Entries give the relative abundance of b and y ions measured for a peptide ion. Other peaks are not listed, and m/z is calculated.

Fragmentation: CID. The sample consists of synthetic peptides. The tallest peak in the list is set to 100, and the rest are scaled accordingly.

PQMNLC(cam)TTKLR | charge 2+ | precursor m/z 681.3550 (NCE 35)
226.119	27	b2
288.203	10	y2
309.700	2	y5++
357.159	12	b3
389.716	1	y6++
416.298	9	y3
446.258	2	y7++
471.202	11	b4
503.279	5	y8++
517.346	12	y4
537.757	1	b9++
568.799	34	y9++
584.286	15	b5
594.299	5	b10++
618.393	28	y5
632.829	41	y10++
744.317	3	b6
778.424	61	y6
845.364	2	b7
891.508	32	y7
946.412	2	b8
1005.551	57	y8
1074.507	8	b9
1136.591	100	y9
1187.591	12	b10
1264.650	3	y10

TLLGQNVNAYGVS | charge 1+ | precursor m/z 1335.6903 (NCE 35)
610.283	3	y6
627.346	1	b6
709.352	7	y7
726.414	8	b7
823.394	4	y8
840.457	4	b8
911.495	21	b9
951.453	1	y9
1008.474	6	y10
1074.558	33	b10
1121.559	11	y11
1131.579	10	b11
1230.648	100	b12

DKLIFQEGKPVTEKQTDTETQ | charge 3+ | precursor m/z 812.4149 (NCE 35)
244.129	2	b2
248.124	5	y2
357.213	5	b3
470.297	11	b4
478.214	3	y4
530.295	1	b9++
590.770	3	y10++
593.241	1	y5
617.366	5	b5
628.356	2	b11++
678.880	2	b12++
688.831	8	y12++
694.289	2	y6
743.401	4	b13++
745.424	4	b6
752.878	2	y13++
781.389	6	y14++
845.910	2	y15++
871.478	6	b15++
874.467	7	b7
909.939	2	y16++
922.002	11	b16++
931.488	3	b8
950.443	4	y8
979.515	24	b17++
983.474	43	y17++
1030.039	14	b18++
1040.016	31	y18++
1059.583	13	b9
1079.485	3	y9
1094.560	72	b19++
1096.558	36	y19++
1145.084	100	b20++
1180.533	6	y10
1255.704	2	b11
1376.654	6	y12
1485.795	1	b13

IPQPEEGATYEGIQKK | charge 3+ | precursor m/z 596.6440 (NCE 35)
211.144	1	b2
339.203	4	b3
403.266	1	y3
433.243	3	y7++
483.766	4	y8++
519.285	3	y9++
547.796	8	y10++
573.372	8	y5
612.317	5	y11++
676.838	3	y12++
702.414	4	y6
725.365	100	y13++
789.394	18	y14++
822.399	4	b8
837.920	23	y15++
865.478	3	y7
923.447	4	b9